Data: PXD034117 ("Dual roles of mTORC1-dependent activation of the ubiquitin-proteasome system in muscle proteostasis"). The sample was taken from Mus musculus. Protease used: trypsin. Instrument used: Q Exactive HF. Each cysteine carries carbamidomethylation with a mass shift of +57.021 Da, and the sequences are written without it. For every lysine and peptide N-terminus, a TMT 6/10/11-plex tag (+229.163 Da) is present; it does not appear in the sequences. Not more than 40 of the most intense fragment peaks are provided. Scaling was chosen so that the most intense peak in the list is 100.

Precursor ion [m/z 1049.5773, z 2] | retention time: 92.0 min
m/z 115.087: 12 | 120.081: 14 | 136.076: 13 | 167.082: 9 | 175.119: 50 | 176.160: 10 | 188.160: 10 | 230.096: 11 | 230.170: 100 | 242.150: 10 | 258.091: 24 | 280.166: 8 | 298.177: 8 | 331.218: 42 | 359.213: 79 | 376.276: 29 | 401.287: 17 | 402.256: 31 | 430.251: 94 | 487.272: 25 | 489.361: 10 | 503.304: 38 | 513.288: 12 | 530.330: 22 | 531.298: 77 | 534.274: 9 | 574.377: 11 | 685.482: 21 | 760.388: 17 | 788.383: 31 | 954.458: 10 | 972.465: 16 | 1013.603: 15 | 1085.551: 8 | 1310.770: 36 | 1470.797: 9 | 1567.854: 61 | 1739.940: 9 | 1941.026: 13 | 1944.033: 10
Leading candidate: EATPCPSILQLEELLR [near certain]
Modified residues: only the fixed ones; Formula: C89[13C]4H157N22[15N]O29S; Error: +2.7 ppm; Intensity explained: 81%; Precursor neutral mass: 2097.140 Da; Order not fixed by the main ion series: P6-S7, L9-E12
Assignments:
* 230.17 = intact tag
* 430.25 = b(2)
* 359.21 = b(1)
* 531.30 = b(3)
* 1567.85 = y(13)
* 175.12 = y(1)
* 331.22 = a(1)
* 503.30 = a(3)
* 1310.77 = y(11)
* 402.26 = a(2)
* 788.38 = b(5)
* 258.09 = int. PC
* 530.33 = y(4)
* 401.29 = y(3)
* 760.39 = a(5)
* 972.47 = b(7)
* 1013.60 = y(8)
* 513.29 = b(3)-H2O
* 230.10 = int. PC-CO
* 242.15 = int. LQ
* 954.46 = b(7)-H2O
* 1739.94 = y(15)
* 1470.80 = y(12)
* 280.17 = int. PSI-H2O
* 298.18 = int. PSI
* 1085.55 = b(8)